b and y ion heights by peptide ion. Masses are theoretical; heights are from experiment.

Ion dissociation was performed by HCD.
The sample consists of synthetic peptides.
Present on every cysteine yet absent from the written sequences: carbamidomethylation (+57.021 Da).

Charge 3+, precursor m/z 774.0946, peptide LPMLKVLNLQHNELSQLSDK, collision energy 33
147.113/75% <y1>
211.144/100% <b2>
262.140/38% <y2>
342.185/81% <b3>
349.172/75% <y3>
455.269/31% <b4>
462.256/19% <y4>
585.791/69% <y10²⁺>
677.346/12% <y6>
763.384/44% <y13²⁺>
765.927/19% <b13²⁺>
790.430/19% <y7>
819.926/44% <y14²⁺>
869.460/50% <y15²⁺>
919.473/19% <y8>
933.508/69% <y16²⁺>
990.050/56% <y17²⁺>
1033.516/75% <y9>
1055.570/56% <y18²⁺>
1170.575/69% <y10>

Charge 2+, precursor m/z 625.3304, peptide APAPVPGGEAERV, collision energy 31
169.097/26% <b2>
240.134/19% <b3>
274.187/1% <y2>
337.187/7% <b4>
407.706/56% <y8²⁺>
436.255/17% <b5>
457.241/3% <y9²⁺>
474.267/2% <y4>
505.767/13% <y10²⁺>
541.285/6% <y11²⁺>
589.812/11% <y12²⁺>
590.330/5% <b7>
603.310/2% <y5>
660.331/3% <y6>
717.353/5% <y7>
814.405/100% <y8>
913.474/5% <y9>
1010.527/37% <y10>
1081.564/19% <y11>

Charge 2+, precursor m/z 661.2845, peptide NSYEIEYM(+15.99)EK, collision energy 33
147.113/11% <y1>
202.082/90% <b2>
276.155/17% <y2>
365.146/71% <b3>
414.694/3% <y6²⁺>
423.191/46% <y3>
494.188/24% <b4>
560.747/2% <y8²⁺>
586.254/78% <y4>
715.297/90% <y5>
828.381/100% <y6>
957.423/71% <y7>
1120.487/43% <y8>
1207.519/5% <y9>